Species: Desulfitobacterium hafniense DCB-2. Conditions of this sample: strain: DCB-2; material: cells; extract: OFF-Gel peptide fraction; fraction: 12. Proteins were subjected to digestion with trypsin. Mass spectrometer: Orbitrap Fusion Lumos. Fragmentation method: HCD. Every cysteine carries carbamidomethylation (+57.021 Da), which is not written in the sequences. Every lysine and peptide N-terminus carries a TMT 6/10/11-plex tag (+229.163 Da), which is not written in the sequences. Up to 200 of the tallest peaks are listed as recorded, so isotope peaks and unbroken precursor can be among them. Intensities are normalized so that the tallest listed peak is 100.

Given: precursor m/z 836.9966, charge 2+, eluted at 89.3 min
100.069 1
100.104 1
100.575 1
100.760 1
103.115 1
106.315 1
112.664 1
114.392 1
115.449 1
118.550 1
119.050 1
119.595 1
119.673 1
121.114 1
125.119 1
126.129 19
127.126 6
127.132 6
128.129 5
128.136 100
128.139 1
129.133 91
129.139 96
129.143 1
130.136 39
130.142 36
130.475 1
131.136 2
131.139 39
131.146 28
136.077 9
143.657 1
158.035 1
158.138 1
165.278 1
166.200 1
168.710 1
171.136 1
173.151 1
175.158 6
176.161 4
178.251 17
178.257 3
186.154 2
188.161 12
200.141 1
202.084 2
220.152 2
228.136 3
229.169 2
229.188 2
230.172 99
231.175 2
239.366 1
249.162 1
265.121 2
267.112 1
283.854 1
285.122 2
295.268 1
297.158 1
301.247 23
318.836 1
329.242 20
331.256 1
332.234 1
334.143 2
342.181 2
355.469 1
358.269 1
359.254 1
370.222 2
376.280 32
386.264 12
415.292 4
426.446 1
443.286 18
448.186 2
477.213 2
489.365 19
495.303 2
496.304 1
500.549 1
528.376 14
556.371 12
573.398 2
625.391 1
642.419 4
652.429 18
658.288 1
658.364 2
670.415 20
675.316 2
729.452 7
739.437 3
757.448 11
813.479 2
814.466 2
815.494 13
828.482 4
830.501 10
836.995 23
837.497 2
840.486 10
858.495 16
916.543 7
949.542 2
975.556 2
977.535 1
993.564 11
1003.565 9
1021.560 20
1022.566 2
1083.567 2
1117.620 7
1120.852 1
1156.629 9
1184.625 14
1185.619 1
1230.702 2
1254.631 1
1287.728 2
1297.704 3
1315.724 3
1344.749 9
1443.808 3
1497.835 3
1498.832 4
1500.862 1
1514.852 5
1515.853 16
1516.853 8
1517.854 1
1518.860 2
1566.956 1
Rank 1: VGGLNSTYYLK, 99%
Modified residues: only the fixed ones
Formula: C72[13C]8H127N15[15N]2O21
Calculated mass: 1671.9602 Da
Bonds covered: 10 of 10
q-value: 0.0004
Protein match: Anaerobic dimethyl sulfoxide reductase, A subunit, DmsA/YnfE family (Dhaf_2563, B8FV81)
Residues: 239-249
Precursor neutral mass: 1671.979 Da
Explained peaks: 376.280 -> y1, 489.365 -> y2, 652.429 -> y3, 815.494 -> y4, 916.543 -> y5, 1117.620 -> y7, 1230.702 -> y8, 1287.728 -> y9, 1344.749 -> y10, 329.242 -> b1, 386.264 -> b2, 443.286 -> b3, 556.371 -> b4, 670.415 -> b5, 757.448 -> b6, 858.495 -> b7, 1021.560 -> b8, 1184.625 -> b9, 1297.704 -> b10, 359.254 -> y1-NH3, 739.437 -> b6-H2O, 840.486 -> b7-H2O, 301.247 -> a1, 358.269 -> a2, 415.292 -> a3, 528.376 -> a4, 642.419 -> a5, 729.452 -> a6, 830.501 -> a7, 993.564 -> a8, 1156.629 -> a9, 828.482 -> parent-NH3 2+, 836.995 -> parent 2+, 200.141 -> internal LN-CO, 202.084 -> internal NS, 228.136 -> internal LN, 265.121 -> internal TY, 342.181 -> internal GGLN, 136.077 -> immonium Y, 230.172 -> tag ion, 126.129 -> tag reporter, 127.126 -> tag reporter, 127.132 -> tag reporter, 128.129 -> tag reporter, 128.136 -> tag reporter, 128.139 -> tag reporter, 129.133 -> tag reporter, 129.139 -> tag reporter, 129.143 -> tag reporter, 130.136 -> tag reporter, 130.142 -> tag reporter, 131.136 -> tag reporter, 131.139 -> tag reporter, 131.146 -> tag reporter, 231.175 -> tag ion isotope, 837.497 -> parent 2+ isotope, 1022.566 -> b8 isotope, 1185.619 -> b9 isotope